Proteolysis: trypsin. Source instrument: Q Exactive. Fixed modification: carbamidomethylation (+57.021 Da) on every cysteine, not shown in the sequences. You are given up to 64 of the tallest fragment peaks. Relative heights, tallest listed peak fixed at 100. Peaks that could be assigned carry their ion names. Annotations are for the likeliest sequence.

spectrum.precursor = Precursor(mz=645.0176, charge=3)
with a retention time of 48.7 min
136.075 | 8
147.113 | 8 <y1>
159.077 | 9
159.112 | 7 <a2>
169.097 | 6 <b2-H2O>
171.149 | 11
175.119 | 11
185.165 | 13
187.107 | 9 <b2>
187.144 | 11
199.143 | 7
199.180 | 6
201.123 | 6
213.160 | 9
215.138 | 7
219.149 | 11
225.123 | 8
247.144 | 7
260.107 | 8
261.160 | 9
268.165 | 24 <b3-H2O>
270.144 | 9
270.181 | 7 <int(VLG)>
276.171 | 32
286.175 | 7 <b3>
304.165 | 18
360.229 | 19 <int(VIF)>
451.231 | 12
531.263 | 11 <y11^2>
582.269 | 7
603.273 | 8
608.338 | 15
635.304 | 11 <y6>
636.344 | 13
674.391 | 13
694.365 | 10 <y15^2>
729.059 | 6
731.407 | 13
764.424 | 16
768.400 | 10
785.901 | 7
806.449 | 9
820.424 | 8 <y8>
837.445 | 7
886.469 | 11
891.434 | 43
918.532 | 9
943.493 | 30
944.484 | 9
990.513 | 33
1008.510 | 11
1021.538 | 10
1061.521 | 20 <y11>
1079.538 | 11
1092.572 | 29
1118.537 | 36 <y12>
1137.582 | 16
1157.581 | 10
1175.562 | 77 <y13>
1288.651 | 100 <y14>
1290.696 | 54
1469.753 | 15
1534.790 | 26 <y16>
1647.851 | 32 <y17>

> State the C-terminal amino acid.
Lysine, symbol K.

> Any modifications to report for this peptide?
Negative.

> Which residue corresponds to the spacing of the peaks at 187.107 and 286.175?
The residue matching the gap of 99.068 is valine (V), residue mass 99.068.

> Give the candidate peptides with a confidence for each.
{"VSVIFVLGGPGSGKGTQSDK": 0.99}

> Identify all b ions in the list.
b2 and b3.